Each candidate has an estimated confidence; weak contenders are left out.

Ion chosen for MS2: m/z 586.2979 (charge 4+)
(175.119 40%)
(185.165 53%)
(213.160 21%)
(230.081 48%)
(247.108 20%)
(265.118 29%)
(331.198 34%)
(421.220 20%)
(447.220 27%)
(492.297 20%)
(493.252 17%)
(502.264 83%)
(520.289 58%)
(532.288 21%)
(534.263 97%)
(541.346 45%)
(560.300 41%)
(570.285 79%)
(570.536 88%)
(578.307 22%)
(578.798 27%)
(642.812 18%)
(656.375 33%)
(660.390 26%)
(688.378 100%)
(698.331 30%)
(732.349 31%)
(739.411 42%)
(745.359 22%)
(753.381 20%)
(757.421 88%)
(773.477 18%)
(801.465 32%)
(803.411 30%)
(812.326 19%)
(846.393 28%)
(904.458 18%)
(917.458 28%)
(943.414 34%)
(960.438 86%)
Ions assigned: 331.198 -> y(3)+ +PSK, 560.300 -> y(6)+ +TGA, 642.812 -> y(13)++, 421.220 -> b(3)+ +RTY, 520.289 -> b(4)+ +V, 688.378 -> b(6)+ +PA, 801.465 -> b(7)+ +L, 698.331 -> y(14)-NH3++, 492.297 -> a(4)+
Sequence: RTYVPALEQSADGHKETGAPSK
Assignment confidence: 0.90
Mods: none
Formula: C100H160N30O35
Precursor mass error: -1.6 ppm
Matched intensity: 22%
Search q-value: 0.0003
Protein match: RNA-binding protein 10 (RBM10, P98175)
Protein's organism: Homo sapiens
Measured neutral mass: 2341.162 Da
Residues the ladder does not order: R1-Y3, P5-A6, E8-Q9, S10-E16, T17-A19, P20-K22

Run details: The sample originates from Homo sapiens. Conditions of this sample: strain: HEK293T; material: cells; treatment: paclitaxel (mitotic arrest); time: mitosis; medium: DMEM with 10% fetal bovine serum; extract: anti-FLAG immunoprecipitation, in-gel digest. The peptides result from digestion with trypsin. Instrument: Q Exactive HF; fragmentation: HCD.